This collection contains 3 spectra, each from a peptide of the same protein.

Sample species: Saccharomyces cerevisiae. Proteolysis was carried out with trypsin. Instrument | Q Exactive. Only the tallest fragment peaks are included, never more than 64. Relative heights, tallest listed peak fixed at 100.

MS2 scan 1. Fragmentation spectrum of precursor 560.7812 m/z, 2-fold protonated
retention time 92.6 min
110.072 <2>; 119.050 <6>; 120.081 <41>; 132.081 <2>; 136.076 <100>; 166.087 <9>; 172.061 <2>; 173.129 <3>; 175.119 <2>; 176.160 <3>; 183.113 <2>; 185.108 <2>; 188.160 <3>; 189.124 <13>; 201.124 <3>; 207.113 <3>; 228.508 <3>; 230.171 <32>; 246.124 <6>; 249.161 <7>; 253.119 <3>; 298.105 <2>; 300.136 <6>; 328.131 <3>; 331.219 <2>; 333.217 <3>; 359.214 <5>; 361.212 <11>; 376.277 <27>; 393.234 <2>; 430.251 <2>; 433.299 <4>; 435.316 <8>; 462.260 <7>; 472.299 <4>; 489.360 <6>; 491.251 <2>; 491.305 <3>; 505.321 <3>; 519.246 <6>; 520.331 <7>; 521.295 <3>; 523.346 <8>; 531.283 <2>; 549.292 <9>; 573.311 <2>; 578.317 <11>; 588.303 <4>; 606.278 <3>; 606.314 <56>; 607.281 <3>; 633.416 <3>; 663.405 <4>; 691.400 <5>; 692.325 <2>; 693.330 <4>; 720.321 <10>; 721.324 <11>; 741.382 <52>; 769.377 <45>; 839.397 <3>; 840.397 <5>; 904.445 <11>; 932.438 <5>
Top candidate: (tmt)-MTSGYYLG
Posterior probability: 0.98
Ions assigned: 189.12 -> y2, 361.21 -> b1, 462.26 -> b2, 549.29 -> b3, 606.31 -> b4, 769.38 -> b5, 932.44 -> b6, 531.28 -> b3-H2O, 588.30 -> b4-H2O, 333.22 -> a1, 521.30 -> a3, 578.32 -> a4, 741.38 -> a5, 904.45 -> a6, 136.08 -> Y immonium, 230.17 -> tag ion

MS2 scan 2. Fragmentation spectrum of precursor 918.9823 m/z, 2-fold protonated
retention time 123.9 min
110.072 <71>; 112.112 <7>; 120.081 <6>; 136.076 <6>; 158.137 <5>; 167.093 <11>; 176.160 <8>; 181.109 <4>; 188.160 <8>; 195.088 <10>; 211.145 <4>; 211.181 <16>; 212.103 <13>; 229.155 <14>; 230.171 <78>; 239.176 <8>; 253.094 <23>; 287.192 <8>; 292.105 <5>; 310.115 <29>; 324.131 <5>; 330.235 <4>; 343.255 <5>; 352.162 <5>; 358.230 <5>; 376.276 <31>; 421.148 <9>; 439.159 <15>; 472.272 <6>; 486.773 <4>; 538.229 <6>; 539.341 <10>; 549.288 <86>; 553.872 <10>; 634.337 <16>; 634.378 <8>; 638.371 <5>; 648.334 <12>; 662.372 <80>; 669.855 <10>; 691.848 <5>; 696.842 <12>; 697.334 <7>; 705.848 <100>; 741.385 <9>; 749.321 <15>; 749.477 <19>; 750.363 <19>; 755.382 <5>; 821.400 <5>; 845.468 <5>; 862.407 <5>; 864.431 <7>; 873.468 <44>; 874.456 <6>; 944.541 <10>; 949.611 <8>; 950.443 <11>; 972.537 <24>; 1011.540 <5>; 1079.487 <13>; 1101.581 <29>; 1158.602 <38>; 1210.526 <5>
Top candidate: (tmt)-GFDIPNVEGHDVVPL
Posterior probability: 0.99
Ions assigned: 229.16 -> y2, 287.19 -> b1, 549.29 -> b3, 662.37 -> b4, 873.47 -> b6, 972.54 -> b7, 1101.58 -> b8, 1158.60 -> b9, 648.33 -> b10^2, 705.85 -> b11^2, 755.38 -> b12^2, 211.15 -> y2-H2O, 696.84 -> b11-H2O^2, 697.33 -> b11-NH3^2, 634.38 -> a4, 845.47 -> a6, 944.54 -> a7, 167.09 -> internal GH-CO, 195.09 -> internal GH, 212.10 -> internal PN, 253.09 -> internal HD, 310.12 -> internal GHD, 324.13 -> internal EGH, 352.16 -> internal HDV, 439.16 -> internal EGHD, 110.07 -> H immonium, 120.08 -> F immonium, 230.17 -> tag ion

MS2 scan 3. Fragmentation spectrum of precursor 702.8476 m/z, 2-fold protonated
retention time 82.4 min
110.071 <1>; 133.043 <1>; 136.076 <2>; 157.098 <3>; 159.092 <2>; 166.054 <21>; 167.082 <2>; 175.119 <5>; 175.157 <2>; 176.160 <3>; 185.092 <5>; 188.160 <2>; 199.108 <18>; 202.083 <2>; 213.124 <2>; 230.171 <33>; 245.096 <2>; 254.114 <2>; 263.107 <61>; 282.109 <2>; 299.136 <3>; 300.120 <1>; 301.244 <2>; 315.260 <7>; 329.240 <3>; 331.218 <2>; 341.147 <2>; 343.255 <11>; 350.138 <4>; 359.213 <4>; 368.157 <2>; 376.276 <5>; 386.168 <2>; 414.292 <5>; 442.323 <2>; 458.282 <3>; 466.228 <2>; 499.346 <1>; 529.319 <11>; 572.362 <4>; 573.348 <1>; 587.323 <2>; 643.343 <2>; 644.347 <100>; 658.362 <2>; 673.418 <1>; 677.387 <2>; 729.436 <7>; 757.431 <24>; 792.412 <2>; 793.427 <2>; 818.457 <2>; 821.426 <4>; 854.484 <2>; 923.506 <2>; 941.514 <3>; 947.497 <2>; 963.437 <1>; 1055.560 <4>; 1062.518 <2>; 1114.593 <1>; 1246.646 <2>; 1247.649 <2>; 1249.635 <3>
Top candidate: (tmt)-LADDIPSNSPM(ox)
Posterior probability: 0.99
Ions assigned: 166.05 -> y1, 263.11 -> y2, 350.14 -> y3, 343.26 -> b1, 414.29 -> b2, 529.32 -> b3, 644.35 -> b4, 757.43 -> b5, 854.48 -> b6, 941.51 -> b7, 1055.56 -> b8, 199.11 -> y2-CH4SO, 245.10 -> y2-H2O, 923.51 -> b7-H2O, 315.26 -> a1, 729.44 -> a5, 157.10 -> internal PS-CO, 167.08 -> internal PS-H2O, 185.09 -> internal PS, 202.08 -> internal SN, 299.14 -> internal PSN, 386.17 -> internal PSNS, 230.17 -> tag ion

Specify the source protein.
Hexokinase-1 (HXK1, P04806).

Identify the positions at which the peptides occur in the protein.
GFDIPNVEGHDVVPL (177-191), LADDIPSNSPM (254-264), MTSGYYLG (304-311).

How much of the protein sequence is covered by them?
Out of 485 residues, 34; that is 7%.